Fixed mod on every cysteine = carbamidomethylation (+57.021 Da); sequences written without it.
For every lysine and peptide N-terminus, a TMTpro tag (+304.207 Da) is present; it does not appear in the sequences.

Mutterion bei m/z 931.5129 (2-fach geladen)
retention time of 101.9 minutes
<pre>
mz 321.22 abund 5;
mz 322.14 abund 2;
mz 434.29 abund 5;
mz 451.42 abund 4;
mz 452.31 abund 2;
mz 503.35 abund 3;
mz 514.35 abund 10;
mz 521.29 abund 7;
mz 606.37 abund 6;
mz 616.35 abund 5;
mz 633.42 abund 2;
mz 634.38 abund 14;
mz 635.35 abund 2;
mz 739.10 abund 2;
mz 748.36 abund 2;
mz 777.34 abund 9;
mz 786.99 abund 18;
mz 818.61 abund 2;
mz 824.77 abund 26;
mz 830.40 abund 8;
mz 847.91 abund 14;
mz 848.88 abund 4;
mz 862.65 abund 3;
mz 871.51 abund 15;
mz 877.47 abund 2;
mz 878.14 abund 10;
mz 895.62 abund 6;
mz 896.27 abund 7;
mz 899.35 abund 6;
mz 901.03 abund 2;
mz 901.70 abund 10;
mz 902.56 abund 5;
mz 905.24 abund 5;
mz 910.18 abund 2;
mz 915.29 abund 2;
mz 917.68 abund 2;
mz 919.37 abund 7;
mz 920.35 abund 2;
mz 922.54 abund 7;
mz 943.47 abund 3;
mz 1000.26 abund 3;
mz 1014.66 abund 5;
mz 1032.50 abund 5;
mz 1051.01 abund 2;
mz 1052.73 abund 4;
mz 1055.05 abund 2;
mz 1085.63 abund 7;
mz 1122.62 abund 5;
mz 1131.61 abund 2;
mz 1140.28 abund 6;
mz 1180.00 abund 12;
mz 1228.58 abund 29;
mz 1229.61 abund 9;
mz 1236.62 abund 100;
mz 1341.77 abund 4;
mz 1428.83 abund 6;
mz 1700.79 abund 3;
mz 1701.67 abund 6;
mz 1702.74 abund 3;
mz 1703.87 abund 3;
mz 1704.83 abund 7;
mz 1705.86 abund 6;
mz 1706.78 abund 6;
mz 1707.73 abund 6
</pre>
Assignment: ESLPVIAAPSMWTR
Confidence: 99%
Modifications: only the fixed ones | Chemical formula: C78[13C]7H137N19[15N]2O23S | Theoretical neutral mass: 1861.0092 Da | Precursor error: +1.1 ppm | Explained intensity: 28% | Protein's organism: Homo sapiens | Measured neutral mass: 1861.011 Da
Peak identities: y11 = 1228.58, b3 = 634.38, y11 iso1 = 1229.61, y6 = 777.34, b2 = 521.29, y8 = 919.37, b8 = 1085.63, p-H2O^2+ = 922.54, y13 = 1428.83, a3 = 606.37, b1 = 434.29, b3-H2O = 616.35, y9 = 1032.50, b7 = 1014.66, y12 = 1341.77, b2-H2O = 503.35, b6 = 943.47, y8 iso1 = 920.35, b3 iso1 = 635.35, y10 = 1131.61

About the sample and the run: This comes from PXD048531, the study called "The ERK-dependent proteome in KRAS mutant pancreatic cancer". Origin (species): Homo sapiens. Conditions of this sample: material: cultured cells; health: pancreatic ductal adenocarcinoma (KRAS mutant); extract: total peptides (global proteome); multiplexed conditions: SCH772984 1 uM vs vehicle (DMSO), 1 h and 24 h; fraction: 15. Enzyme: trypsin. The measurements used Orbitrap Fusion Lumos as the mass spectrometer and CID for fragmentation. The fragment scans are low resolution (about ±0.5 m/z).